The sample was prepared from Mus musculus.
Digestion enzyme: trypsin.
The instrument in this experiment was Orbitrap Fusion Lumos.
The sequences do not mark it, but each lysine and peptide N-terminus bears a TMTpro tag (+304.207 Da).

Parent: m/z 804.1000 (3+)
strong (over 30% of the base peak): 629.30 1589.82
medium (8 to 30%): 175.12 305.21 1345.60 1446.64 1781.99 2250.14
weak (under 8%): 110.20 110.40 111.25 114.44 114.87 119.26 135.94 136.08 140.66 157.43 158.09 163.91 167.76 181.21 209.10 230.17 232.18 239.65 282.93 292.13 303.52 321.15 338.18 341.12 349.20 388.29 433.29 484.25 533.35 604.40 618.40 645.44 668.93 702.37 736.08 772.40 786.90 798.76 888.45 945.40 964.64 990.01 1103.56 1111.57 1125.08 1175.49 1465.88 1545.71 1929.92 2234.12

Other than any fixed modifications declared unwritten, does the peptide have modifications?
Modifications to report: none.

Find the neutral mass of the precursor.
2409.278 Da, i.e. (m/z − 1.00728) × 3.

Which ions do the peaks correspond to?
136.08 -> immonium Y, 158.09 -> y1-NH3, 175.12 -> y1, 305.21 -> intact tag, 321.15 -> y2-NH3, 338.18 -> y2, 433.29 -> b2++, 533.35 -> b4++, 618.40 -> b6++, 629.30 -> y4, 945.40 -> y7, 964.64 -> b3, 1175.49 -> y9, 1345.60 -> y11, 1446.64 -> y12, 1465.88 -> b8, 1545.71 -> y13, 1781.99 -> b11

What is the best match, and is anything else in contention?
QKVTGLTENSDYQYR
Posterior probability: 0.99

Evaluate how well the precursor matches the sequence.
The calculated m/z equals 804.1001; accordingly, the error equals -0.2 ppm.

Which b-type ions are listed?
b2, b3, b4, b6, b8 and b11.

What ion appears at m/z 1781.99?
Peak at m/z 1781.99, assigned b11: the first 11 residues (QKVTGLTENSD), charge 1+.